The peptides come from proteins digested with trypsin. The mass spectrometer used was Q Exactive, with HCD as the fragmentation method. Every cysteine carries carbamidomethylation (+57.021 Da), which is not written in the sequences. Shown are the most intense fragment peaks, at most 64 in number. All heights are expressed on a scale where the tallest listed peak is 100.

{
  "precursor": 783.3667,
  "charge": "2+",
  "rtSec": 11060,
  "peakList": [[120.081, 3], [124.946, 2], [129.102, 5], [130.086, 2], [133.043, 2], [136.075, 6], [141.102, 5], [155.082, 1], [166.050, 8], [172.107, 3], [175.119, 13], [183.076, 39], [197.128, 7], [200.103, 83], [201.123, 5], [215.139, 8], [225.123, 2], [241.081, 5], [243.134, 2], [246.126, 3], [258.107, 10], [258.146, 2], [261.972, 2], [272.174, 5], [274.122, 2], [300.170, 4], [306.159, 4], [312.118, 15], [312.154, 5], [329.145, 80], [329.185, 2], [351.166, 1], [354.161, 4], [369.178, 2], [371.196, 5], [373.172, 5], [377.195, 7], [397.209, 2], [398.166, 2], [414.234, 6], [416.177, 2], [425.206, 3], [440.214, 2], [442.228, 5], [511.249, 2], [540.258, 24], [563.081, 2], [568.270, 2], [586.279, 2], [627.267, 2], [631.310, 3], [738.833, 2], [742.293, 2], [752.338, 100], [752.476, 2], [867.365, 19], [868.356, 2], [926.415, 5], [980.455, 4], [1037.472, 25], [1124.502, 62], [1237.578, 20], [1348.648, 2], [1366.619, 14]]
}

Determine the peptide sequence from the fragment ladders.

Taking the precursor at m/z 783.3667 with its charge of 2+, we get a neutral mass of 1564.719 Da.

From a start of water plus a proton (19.018), the y ions read from the C-terminal end:
y1 175.119: +156.101 = R
y2 306.159: +131.040 = M
y3 377.195: +71.036 = A
y4 540.258: +163.063 = Y
y6 752.338: +212.080 = a mass that would fit D + P
y7 867.365: +115.027 = D
y8 980.455: +113.090 = L/I
y9 1037.472: +57.017 = G
y10 1124.502: +87.030 = S
y11 1237.578: +113.076 = L/I
y12 1366.619: +129.041 = E
Step from the final y ion to the whole peptide (MH+): 199.11 = a mass that would fit A + Q

Starting from a proton (1.007), the b series reads from the N-terminus:
b2 200.103: +199.096 = a mass that would fit A + Q
b3 329.145: +129.042 = E
b4 442.228: +113.083 = L/I
b6 586.279: +144.051 = a mass that would fit G + S

Combined: {199.096}ELSGLD{212.080}YAMR. These steps give only the mass of each gap. I and L are not distinguished.

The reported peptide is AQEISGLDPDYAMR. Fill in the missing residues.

AQ accounts for the 199.096 gap (calc. 199.096).
PD accounts for the 212.080 gap (calc. 212.080).
Whole peptide: calculated 1564.719 Da, measured 1564.719.

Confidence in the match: high, 99%
Annotation:
175.119  y1
306.159  y2
377.195  y3
540.258  y4
752.338  y6
867.365  y7
980.455  y8
1037.472  y9
1124.502  y10
1237.578  y11
1366.619  y12
200.103  b2
329.145  b3
442.228  b4
586.279  b6
183.076  b2-NH3
312.118  b3-NH3
425.206  b4-NH3
511.249  b5-H2O
568.270  b6-H2O
172.107  a2
414.234  a4
201.123  IS internal
215.139  EI-CO internal
225.123  EI-H2O internal
243.134  EI internal
258.107  QE internal
258.146  ISG internal
373.172  SGLD internal
136.075  imm. Y